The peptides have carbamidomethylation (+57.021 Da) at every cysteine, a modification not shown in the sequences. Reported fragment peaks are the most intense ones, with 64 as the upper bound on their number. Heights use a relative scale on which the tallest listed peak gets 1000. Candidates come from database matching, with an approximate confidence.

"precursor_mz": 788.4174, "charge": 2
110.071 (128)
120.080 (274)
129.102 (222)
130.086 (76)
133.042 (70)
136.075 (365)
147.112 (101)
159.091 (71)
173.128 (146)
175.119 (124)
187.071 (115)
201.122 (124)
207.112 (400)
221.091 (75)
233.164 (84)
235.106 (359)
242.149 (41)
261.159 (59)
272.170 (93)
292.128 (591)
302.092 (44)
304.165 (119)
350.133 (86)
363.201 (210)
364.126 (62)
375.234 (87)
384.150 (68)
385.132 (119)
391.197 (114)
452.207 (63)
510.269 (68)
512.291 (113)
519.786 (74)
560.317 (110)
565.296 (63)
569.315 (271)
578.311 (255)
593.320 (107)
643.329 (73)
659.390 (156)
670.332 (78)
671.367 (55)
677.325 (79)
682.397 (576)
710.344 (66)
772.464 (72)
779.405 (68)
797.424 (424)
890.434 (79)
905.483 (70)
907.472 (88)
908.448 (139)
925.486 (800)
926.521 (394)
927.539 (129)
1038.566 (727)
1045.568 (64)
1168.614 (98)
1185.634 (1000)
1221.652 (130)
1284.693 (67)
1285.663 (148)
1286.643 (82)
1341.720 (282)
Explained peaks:
| m/z | ion |
|---|---|
| 1185.634 | y10 |
| 925.486 | y8 |
| 1038.566 | y9 |
| 292.128 | b3 |
| 682.397 | y6 |
| 797.424 | y7 |
| 207.112 | a2 |
| 136.075 | Y immonium |
| 235.106 | b2 |
| 1341.720 | y12 |
| 120.080 | F immonium |
| 569.315 | y5 |
| 363.201 | a4 |
| 173.128 | internal SL-CO |
| 908.448 | y8-NH3 |
| 110.071 | H immonium |
| 201.122 | internal SL |
| 175.119 | y1 |
| 304.165 | internal GVF |
| 391.197 | b4 |
| 512.291 | y4 |
| 593.320 | y10 2+ |
| 1168.614 | y10-NH3 |
| 907.472 | y8-H2O |
| 375.234 | y3 |
| 233.164 | internal FL-CO |
| 221.091 | internal YG |
| 519.786 | y9 2+ |
| 779.405 | b7 |
| 1284.693 | y11 |
| 261.159 | internal FL |
| 671.367 | y12 2+ |
| 242.149 | internal LQ |
Best match: AYGVFLQDLGHSLR
Certainty: high, 99%
Molecular formula: C72H110N20O20
Theoretical neutral mass: 1574.8205 Da
Share of listed intensity explained: 71%
Bonds covered: 11 of 13
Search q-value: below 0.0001
Precursor neutral mass: 1574.820 Da
Residues the ladder does not order: A1-Y2, S12-L13

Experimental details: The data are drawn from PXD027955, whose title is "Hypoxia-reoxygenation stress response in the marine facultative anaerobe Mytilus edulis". The sample was sourced from Mytilus edulis. Enzyme used for proteolysis: trypsin. MS instrument: Q Exactive.